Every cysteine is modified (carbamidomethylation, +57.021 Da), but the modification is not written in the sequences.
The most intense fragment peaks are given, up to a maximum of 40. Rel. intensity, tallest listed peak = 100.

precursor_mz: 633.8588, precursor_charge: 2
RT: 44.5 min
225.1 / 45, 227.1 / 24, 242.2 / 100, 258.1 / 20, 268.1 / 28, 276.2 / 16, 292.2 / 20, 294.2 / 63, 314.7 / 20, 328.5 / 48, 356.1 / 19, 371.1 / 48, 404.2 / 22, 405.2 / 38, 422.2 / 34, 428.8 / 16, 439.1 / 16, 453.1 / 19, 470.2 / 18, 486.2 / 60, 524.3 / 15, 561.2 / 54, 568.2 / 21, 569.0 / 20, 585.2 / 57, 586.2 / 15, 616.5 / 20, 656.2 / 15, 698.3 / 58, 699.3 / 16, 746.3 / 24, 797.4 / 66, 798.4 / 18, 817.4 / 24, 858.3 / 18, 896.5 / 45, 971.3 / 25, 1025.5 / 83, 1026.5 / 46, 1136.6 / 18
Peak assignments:
294.2 → y2
422.2 → y3
585.2 → y4
698.3 → y5
797.4 → y6
896.5 → y7
1025.5 → y8
242.2 → b2
371.1 → b3
470.2 → b4
276.2 → y2-H2O
404.2 → y3-H2O
405.2 → y3-NH3
1136.6 → y9-NH3
225.1 → b2-NH3
453.1 → b4-NH3
817.4 → a7
568.2 → y4-NH3 or y9-H2O^2
586.2 → y4 13C
699.3 → y5 13C
798.4 → y6 13C
1026.5 → y8 13C
Putative peptide: LQEVVLYQFK
How sure: secure
Modifications: none | Molecular formula: C61H95N13O16 | Calculated monoisotopic mass: 1265.7020 Da | Error: +0.8 ppm | Matched intensity: 65% | Bonds covered: 7 of 9 | From protein: Replication termination protein (rtp, P0CI76) | Position in protein: 82-91 | Measured neutral mass: 1265.703 Da | Order taken from the database: L1-Q2, F9-K10

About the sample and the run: The analysed material came from Bacillus subtilis subsp. subtilis NCIB 3610 = ATCC 6051 = DSM 10. Experimental condition: strain: NCIB 3610; material: pellicle biofilm cells; time: 32 h. Proteolysis was carried out with trypsin. Frag. method: HCD. The fragment scans are low resolution (about ±0.5 m/z).